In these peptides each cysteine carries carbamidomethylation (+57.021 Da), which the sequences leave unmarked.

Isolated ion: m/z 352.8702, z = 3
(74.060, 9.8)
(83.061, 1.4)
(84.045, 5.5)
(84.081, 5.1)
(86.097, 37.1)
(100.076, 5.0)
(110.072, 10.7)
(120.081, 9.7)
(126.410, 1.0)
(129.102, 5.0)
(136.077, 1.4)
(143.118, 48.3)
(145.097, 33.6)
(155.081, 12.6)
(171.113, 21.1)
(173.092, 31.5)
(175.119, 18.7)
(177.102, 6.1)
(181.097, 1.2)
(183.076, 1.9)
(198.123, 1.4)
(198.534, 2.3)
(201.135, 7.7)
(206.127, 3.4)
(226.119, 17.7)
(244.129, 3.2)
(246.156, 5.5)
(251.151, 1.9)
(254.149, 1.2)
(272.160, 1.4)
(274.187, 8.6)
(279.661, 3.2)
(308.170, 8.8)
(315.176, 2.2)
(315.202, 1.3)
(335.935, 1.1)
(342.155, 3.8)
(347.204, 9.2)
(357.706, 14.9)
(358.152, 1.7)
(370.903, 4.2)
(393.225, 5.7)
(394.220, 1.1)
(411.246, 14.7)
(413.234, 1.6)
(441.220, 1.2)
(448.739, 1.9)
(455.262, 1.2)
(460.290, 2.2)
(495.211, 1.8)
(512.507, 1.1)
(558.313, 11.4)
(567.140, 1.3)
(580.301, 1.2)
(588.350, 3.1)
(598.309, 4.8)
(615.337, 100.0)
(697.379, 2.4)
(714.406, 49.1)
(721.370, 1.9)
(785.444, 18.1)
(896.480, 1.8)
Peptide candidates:
* VATAVGFHVR 0.99
Mods: none; Molecular formula: C48H77N15O12; Precursor mass error: +1.1 ppm; Protein: NmrA-like domain-containing protein (SMACR_04430, A0A8S9A7G9); Protein positions: 84-93; Neutral mass: 1055.589 Da; Order taken from the database: V1-A2
Ions assigned:
T immonium: 74.060
H immonium: 110.072
F immonium: 120.081
a2: 143.118
AT-CO internal: 145.097
AT-H2O internal: 155.081
b2: 171.113
AT internal: 173.092
y1: 175.119
y3++: 206.127
ATA-H2O internal: 226.119
ATA internal: 244.129
b3-H2O: 254.149
b3: 272.160
y2: 274.187
y4++: 279.661
y5++: 308.170
GFH internal: 342.155
y6++: 357.706
y7++: 393.225
y3-NH3: 394.220
y3: 411.246
y4: 558.313
y5-NH3: 598.309
y5: 615.337
y6-NH3: 697.379
y6: 714.406
y7: 785.444

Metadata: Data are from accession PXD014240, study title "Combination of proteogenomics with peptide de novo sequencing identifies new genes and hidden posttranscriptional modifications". The biological material was derived from Sordaria macrospora. Experimental condition: strain: R19027 (wild type); genotype: wild type; genome: PRJNA391581; material: mycelium; time: 7 days; medium: BMM liquid medium; method: trypsin digestion, pH 8. Proteolytic enzyme: trypsin.